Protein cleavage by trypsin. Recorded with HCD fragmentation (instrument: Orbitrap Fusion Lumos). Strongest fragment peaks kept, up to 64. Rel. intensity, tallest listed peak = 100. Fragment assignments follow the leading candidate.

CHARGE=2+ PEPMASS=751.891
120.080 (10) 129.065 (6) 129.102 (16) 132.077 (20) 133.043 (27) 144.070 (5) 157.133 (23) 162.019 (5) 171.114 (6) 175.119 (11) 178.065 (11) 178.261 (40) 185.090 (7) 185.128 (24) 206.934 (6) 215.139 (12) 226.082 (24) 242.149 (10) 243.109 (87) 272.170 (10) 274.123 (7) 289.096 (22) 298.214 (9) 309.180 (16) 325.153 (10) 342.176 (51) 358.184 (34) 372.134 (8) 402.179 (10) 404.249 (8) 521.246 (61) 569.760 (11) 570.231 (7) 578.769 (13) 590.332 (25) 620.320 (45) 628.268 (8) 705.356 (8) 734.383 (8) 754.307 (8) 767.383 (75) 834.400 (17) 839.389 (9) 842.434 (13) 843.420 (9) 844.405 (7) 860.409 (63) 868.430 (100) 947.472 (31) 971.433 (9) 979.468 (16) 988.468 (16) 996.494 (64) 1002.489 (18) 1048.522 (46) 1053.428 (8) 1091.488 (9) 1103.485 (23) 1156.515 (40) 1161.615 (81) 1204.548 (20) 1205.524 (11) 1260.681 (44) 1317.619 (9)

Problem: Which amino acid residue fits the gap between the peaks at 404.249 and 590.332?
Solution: Measured gap 186.083 versus residue mass 186.079: a match to tryptophan (W).

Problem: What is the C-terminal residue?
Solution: Lysine (K)

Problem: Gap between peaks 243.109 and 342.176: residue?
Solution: The gap equals 99.067 and corresponds to valine (V), which has a residue mass of 99.068.

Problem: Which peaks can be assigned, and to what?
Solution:
129.102 → y1-H2O
226.082 → b2-NH3
243.109 → b2
325.153 → b3-NH3
342.176 → b3
404.249 → y3
590.332 → y4
705.356 → y5
834.400 → y6
947.472 → y7
1048.522 → y8
1161.615 → y9
1260.681 → y10

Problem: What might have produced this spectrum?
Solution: NQVLTLEDWKEK (high, 90%)
Probable co-eluting peptide: AILTDQPMVC[Carbamidomethyl]TPR (2+), giving y1 175.119, b2 185.128, y2 272.170, b3 298.214, y7 860.409, y8 988.468, y10 1204.548, y11 1317.619